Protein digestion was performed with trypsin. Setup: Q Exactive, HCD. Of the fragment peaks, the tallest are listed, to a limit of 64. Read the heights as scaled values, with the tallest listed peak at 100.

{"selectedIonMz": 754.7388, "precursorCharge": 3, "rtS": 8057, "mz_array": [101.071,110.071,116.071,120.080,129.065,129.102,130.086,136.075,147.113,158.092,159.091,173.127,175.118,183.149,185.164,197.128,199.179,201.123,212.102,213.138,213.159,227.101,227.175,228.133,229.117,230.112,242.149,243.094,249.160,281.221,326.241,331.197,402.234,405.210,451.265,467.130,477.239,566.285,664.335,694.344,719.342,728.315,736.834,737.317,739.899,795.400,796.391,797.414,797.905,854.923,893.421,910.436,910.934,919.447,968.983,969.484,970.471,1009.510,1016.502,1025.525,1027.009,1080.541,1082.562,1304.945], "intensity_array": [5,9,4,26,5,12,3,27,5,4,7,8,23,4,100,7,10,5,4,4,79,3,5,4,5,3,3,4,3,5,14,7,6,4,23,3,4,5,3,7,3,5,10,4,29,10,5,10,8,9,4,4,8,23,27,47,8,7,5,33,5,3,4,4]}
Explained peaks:
y1	175.118
y3	451.265
y4	566.285
y5	694.344
y6	795.400
y12++	739.899
y13++	797.414
y14++	854.923
y15++	919.447
y16++	968.983
y17++	1025.525
b2	213.159
b3	326.241
y1-NH3	158.092
y15-H2O++	910.436
y15-NH3++	910.934
y17-H2O++	1016.502
a2	185.164
int. LI-CO	199.179
int. VE-CO	201.123
int. TQ-H2O	212.102
int. LI	227.175
int. VE	229.117
int. TQ	230.112
imm. Q	101.071
imm. Y	136.075
y16++ iso1	969.484
Proposed sequence: VLIVEDDERLATLTQDYLR (confident)
Calculated mass: 2261.1903 Da | Explained intensity: 71% | Backbone bonds with an ion: 11 of 18 | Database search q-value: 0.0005 | Neutral mass: 2261.195 Da | Order taken from the database: V1-L2, E8-L13, Y17-L18